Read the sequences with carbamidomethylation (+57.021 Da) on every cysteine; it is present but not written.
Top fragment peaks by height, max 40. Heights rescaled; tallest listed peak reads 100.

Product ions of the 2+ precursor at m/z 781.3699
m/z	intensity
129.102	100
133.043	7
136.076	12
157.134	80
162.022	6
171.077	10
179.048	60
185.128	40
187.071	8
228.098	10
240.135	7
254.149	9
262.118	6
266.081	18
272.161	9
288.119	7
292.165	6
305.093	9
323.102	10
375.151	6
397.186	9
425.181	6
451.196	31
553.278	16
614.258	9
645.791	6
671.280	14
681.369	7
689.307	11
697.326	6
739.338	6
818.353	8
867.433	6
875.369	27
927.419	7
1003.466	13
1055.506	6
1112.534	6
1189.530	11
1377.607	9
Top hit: ALSTGEKGFGYKGSC 99%
Modifications: only the fixed ones
Chemical formula: C67H104N18O23S
Mass error: +0.6 ppm
Explained intensity: 68%
Cleavages seen: 12 of 14
Source protein: Peptidyl-prolyl cis-trans isomerase A (PPIA, P62937)
Residues: 38-52
Species: Homo sapiens
Observed mass: 1560.725 Da
Matched peaks: 157.134 a2 | 179.048 y1 | 185.128 b2 | 451.196 y4 | 875.369 y8 | 266.081 y2 | 671.280 y6 | 1003.466 y9 | 136.076 immonium Y | 1189.530 y11 | 689.307 y13++ | 323.102 y3 | 1377.607 y13 | 614.258 y5 | 272.161 b3 | 305.093 y3-H2O | 254.149 b3-H2O | 818.353 y7 | 187.071 int. GE | 288.119 int. TGE | 133.043 immonium C(cam) | 262.118 int. GFG | 292.165 int. YK | 425.181 int. GFGY | 375.151 int. STGE | 645.791 y12++

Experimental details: The sample was sourced from Homo sapiens. MS/MS fragmentation: HCD.